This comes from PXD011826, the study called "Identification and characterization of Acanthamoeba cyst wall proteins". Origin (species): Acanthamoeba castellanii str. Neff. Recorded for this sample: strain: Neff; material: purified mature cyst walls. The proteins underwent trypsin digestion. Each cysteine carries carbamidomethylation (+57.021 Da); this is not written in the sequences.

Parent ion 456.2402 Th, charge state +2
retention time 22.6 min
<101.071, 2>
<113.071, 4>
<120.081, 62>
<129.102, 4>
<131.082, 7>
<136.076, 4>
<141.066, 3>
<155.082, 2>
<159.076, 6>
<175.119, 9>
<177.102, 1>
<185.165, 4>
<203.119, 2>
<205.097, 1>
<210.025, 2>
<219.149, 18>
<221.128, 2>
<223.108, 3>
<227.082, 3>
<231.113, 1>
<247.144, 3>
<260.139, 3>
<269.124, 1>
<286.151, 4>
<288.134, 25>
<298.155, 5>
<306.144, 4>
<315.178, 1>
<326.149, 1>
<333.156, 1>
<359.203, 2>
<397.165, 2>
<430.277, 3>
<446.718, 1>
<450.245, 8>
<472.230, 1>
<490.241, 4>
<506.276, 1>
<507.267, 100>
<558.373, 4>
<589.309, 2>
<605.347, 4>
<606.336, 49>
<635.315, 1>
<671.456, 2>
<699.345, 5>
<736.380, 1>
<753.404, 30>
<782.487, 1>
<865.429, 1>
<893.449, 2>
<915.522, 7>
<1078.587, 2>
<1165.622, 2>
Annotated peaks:
mz,ion
175.119,y1
450.245,y3
507.267,y4
606.336,y5
753.404,y6
159.076,b2
306.144,b3
286.151,y2-NH3
490.241,y4-NH3
589.309,y5-NH3
736.380,y6-NH3
141.066,b2-H2O
288.134,b3-H2O
131.082,a2
177.102,GF-CO internal
205.097,GF internal
219.149,FV-CO internal
247.144,FV internal
333.156,GFQ internal
101.071,imm Q
120.081,imm F
Call: GTFVGFQR (99%)
Modified residues: none; Formula: C42H62N12O11; Monoisotopic mass: 910.4661 Da; Intensity explained: 80%; Bonds covered: 5 of 7; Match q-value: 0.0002; Source protein: Ribosomal protein L35Ae, putative (ACA1_038130, L8GLP8); Residues: 12-19; Species: Acanthamoeba castellanii; Precursor neutral mass: 910.466 Da; Order taken from the database: G1-T2, F6-Q7